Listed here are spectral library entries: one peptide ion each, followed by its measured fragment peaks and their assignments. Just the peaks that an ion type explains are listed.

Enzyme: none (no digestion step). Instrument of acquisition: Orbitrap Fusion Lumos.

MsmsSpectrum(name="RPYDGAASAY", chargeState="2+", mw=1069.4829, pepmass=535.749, msms=[(131.081,3,"internal AS-CO"),(136.075,20,"immonium Y"),(141.066,3,"internal AS-H2O"),(159.076,5,"internal AS"),(182.081,51,"y1+"),(253.117,18,"y2+"),(254.160,1,"b2+"),(295.139,1,"b5++"),(340.149,2,"y3+"),(417.223,1,"b3+"),(532.250,10,"b4+"),(589.271,11,"b5+"),(632.313,4,"a6+"),(642.296,2,"b6-H2O+"),(660.308,44,"b6+"),(703.351,15,"a7+"),(713.334,1,"b7-H2O+"),(731.345,49,"b7+"),(790.383,13,"a8+"),(800.366,100,"b8-H2O+"),(818.377,72,"b8+"),(861.419,45,"a9+"),(871.404,12,"b9-H2O+"),(889.413,77,"b9+")])
How sure: 99%

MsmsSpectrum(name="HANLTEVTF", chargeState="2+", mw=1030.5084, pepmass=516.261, msms=[(102.054,3,"immonium E"),(110.071,13,"immonium H"),(120.080,41,"immonium F"),(166.086,58,"y1+"),(173.128,9,"internal VT-CO"),(181.108,3,"a2+"),(183.112,4,"internal VT-H2O"),(201.123,15,"internal VT"),(209.103,10,"b2+"),(228.133,4,"internal NL"),(249.122,8,"y2-H2O+"),(267.133,56,"y2+"),(305.134,4,"b3-H2O+"),(323.145,9,"b3+"),(408.234,3,"a4+"),(436.228,13,"b4+"),(519.266,28,"b5-H2O+"),(537.276,14,"b5+"),(638.322,7,"a6+"),(648.309,34,"b6-H2O+"),(666.318,100,"b6+"),(737.393,22,"a7+"),(747.377,7,"b7-H2O+"),(765.387,58,"b7+"),(848.420,16,"b8-H2O+"),(866.432,38,"b8+")])
How sure: 99%

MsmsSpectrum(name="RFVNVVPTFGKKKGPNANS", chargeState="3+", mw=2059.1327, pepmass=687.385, msms=[(517.286,5,"b4+"),(588.360,2,"a5+"),(616.354,14,"b5+"),(715.422,15,"b6+"),(815.434,1,"y8+"),(885.514,1,"b16++"),(913.523,2,"b8+"),(1000.543,3,"y10+"),(1147.614,3,"y11+"),(1248.664,2,"y12+"),(1328.701,6,"y13-NH3+"),(1345.717,18,"y13+"),(1841.051,4,"b17+"),(1955.085,11,"b18+"),(2060.130,100,"precursor+")])
How sure: 99%

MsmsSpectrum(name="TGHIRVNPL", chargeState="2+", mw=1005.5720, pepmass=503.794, msms=[(110.071,24,"immonium H"),(229.154,36,"y2+"),(283.163,4,"b5++"),(296.134,11,"b3+"),(343.196,5,"y3+"),(416.245,4,"y7-NH3++"),(565.317,6,"b5+"),(598.366,16,"y5+"),(664.389,6,"b6+"),(711.448,31,"y6+"),(750.437,7,"a7+"),(761.405,6,"b7-NH3+"),(778.429,100,"b7+"),(848.509,55,"y7+"),(875.479,15,"b8+"),(905.533,9,"y8+"),(1006.577,88,"precursor+")])
How sure: 99%

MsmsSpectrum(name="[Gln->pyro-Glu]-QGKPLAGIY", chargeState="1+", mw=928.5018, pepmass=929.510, msms=[(136.075,11,"immonium Y"),(182.081,6,"y1+"),(242.149,11,"internal LAG"),(282.180,65,"internal PLA"),(297.155,33,"b3+"),(339.201,100,"internal PLAG"),(339.236,5,"internal KPL"),(376.196,7,"b4-H2O+"),(394.207,42,"b4+"),(410.272,9,"internal KPLA"),(423.222,6,"y4+"),(452.285,56,"internal PLAGI"),(479.296,83,"a5+"),(489.277,9,"b5-H2O+"),(507.290,76,"b5+"),(550.332,74,"a6+"),(578.327,70,"b6+"),(607.355,15,"a7+"),(617.337,9,"b7-H2O+"),(633.359,49,"y6+"),(635.349,60,"b7+"),(720.437,73,"a8+"),(730.425,7,"b8-H2O+"),(748.435,45,"b8+"),(761.459,9,"y7+"),(911.495,8,"precursor-H2O+")])
How sure: 99%

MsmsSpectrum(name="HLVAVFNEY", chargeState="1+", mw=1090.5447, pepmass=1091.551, msms=[(110.071,39,"immonium H"),(120.080,6,"immonium F"),(136.075,5,"immonium Y"),(143.117,2,"internal VA-CO"),(171.112,4,"internal VA"),(213.159,8,"internal LV"),(216.096,2,"internal NE-CO"),(223.155,64,"a2+"),(226.082,2,"internal NE-H2O"),(244.091,4,"internal NE"),(247.143,2,"internal VF"),(251.149,100,"b2+"),(262.117,6,"internal FN"),(270.180,6,"internal VAV"),(284.195,11,"internal LVA"),(350.217,59,"b3+"),(361.184,3,"internal VFN"),(391.159,4,"internal FNE"),(393.260,5,"a4+"),(421.254,72,"b4+"),(492.328,20,"a5+"),(520.322,35,"b5+"),(639.397,4,"a6+"),(667.391,11,"b6+"),(781.434,5,"b7+"),(882.478,4,"a8+"),(910.474,4,"b8+")])
How sure: 99%